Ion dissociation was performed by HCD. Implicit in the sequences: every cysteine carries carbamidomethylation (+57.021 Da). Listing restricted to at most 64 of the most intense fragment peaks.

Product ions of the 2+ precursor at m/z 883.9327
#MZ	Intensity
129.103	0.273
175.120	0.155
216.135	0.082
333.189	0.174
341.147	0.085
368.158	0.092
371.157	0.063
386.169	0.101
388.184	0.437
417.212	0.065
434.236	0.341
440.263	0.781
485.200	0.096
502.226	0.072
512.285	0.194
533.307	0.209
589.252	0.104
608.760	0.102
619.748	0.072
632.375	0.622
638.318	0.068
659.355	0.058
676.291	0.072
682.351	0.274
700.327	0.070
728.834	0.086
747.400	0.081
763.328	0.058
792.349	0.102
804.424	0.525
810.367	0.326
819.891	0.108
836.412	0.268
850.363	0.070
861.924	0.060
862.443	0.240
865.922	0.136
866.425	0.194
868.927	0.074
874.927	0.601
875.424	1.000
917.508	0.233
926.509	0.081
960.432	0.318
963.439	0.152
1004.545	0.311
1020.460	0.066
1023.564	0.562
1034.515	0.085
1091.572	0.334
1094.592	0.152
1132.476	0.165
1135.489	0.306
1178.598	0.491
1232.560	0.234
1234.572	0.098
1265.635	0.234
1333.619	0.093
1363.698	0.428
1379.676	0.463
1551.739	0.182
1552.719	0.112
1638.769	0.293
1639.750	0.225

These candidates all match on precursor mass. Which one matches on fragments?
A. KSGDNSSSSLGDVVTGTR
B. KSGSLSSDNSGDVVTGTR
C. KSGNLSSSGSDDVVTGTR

A, which is KSGDNSSSSLGDVVTGTR. Ion types: b and y; matched: 28 for A, 16 for B and 15 for C.

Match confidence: 99%
Fragment matches: 175.120 y1, 216.135 b2, 333.189 y3, 371.157 b4-NH3, 388.184 b4, 417.212 y4-NH3, 434.236 y4, 485.200 b5-NH3, 502.226 b5, 533.307 y5, 589.252 b6, 632.375 y6, 676.291 b7, 747.400 y7, 763.328 b8, 804.424 y8, 819.891 y17^2, 850.363 b9, 874.927 p-H2O^2, 875.424 p-NH3^2, 917.508 y9, 963.439 b10, 1004.545 y10, 1020.460 b11, 1091.572 y11, 1135.489 b12, 1178.598 y12, 1234.572 b13, 1265.635 y13, 1333.619 b14, 1379.676 y14, 1551.739 y16, 1638.769 y17